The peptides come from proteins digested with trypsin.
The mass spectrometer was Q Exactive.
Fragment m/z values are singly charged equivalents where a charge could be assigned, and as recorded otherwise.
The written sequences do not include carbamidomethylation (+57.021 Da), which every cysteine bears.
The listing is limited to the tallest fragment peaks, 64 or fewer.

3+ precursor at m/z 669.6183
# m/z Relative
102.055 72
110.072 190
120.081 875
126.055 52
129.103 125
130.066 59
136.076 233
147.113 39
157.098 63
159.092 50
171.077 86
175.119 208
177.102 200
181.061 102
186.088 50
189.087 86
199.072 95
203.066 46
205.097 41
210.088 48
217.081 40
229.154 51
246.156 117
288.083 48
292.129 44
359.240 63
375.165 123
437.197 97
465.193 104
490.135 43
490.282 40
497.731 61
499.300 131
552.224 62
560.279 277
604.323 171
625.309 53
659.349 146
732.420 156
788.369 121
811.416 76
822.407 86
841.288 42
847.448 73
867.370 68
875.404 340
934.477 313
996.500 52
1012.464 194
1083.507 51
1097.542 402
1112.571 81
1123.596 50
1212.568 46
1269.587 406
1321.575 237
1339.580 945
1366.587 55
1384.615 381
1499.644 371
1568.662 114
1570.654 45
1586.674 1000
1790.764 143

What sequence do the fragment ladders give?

The precursor ion at m/z 669.6183 carries charge 3+, so its neutral mass is 2005.833 Da.

Take water plus a proton (19.018) as the start and read the y series from the C-terminus:
y1 175.119: +156.101 = R
y2 246.156: +71.037 = A
y3 359.240: +113.084 = L/I
y4 490.282: +131.042 = M
y5 604.323: +114.041 = N
y6 732.420: +128.097 = K
y7 847.448: +115.028 = D
y8 934.477: +87.029 = S
y9 1097.542: +163.065 = Y
y10 1212.568: +115.026 = D
y11 1269.587: +57.019 = G
y12 1384.615: +115.028 = D
y13 1499.644: +115.029 = D
y14 1586.674: +87.030 = S
y16 1790.764: +204.090 = a gap that fits F + G (order open)
Last y -> MH+ (whole peptide): 216.08 = a gap that fits D + T, or E + S (order open)

These singly charged ions give only part of the sequence: {216.08}{204.090}SDDGDYSDKNMLAR. Any L could be I.

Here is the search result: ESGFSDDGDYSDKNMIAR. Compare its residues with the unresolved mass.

216.08: ES, 216.075 by calculation
204.090: GF, 204.090 by calculation
Whole peptide: calculated 2005.832 Da, measured 2005.833.

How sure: high
Fragment ions: a1 = 102.055, F immonium = 120.081, Y immonium = 136.076, y1 = 175.119, internal GF-CO = 177.102, a2 = 189.087, b2-H2O = 199.072, internal SD = 203.066, internal GF = 205.097, b2 = 217.081, y2 = 246.156, internal DDG = 288.083, internal SGF = 292.129, y3 = 359.240, y4 = 490.282, y5 = 604.323, y6 = 732.420, y7 = 847.448, y15++ = 867.370, y8 = 934.477, y9 = 1097.542, y10 = 1212.568, y11 = 1269.587, y12 = 1384.615, y13 = 1499.644, y14-H2O = 1568.662, y14 = 1586.674, y16 = 1790.764